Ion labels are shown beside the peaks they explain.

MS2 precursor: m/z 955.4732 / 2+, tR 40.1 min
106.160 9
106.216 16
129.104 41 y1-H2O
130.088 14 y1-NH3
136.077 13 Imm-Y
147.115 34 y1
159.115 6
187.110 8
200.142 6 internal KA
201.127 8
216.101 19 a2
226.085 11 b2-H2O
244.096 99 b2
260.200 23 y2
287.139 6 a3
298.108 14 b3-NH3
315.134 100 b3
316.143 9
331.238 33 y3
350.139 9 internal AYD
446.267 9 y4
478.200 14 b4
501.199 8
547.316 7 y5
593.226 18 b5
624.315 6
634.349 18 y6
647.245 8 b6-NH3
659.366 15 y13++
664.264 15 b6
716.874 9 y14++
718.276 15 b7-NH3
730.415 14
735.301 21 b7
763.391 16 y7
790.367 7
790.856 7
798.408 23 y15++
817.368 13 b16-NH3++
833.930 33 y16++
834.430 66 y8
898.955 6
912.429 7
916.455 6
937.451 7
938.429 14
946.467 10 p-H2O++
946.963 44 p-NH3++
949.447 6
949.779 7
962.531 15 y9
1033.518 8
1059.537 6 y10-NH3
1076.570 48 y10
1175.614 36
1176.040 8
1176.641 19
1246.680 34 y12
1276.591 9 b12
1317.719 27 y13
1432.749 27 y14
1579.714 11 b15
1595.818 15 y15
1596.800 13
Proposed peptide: NEAYDAAVNKAESTDALK (prob. 99%)
Modified residues: none; Elemental formula: C80H128N22O32; Calculated monoisotopic mass: 1908.9065 Da; Intensity explained: 80%; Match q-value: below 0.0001; Observed mass: 1908.932 Da; Order not shown by the fragments: N1-E2

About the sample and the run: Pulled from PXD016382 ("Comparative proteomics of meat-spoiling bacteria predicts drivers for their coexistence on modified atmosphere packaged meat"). The sample: material: bacterial cells; medium: meat simulation medium; time: exponential growth phase. Protein cleavage by trypsin. MS2 spectra: HCD, acquired on Q Exactive HF-X.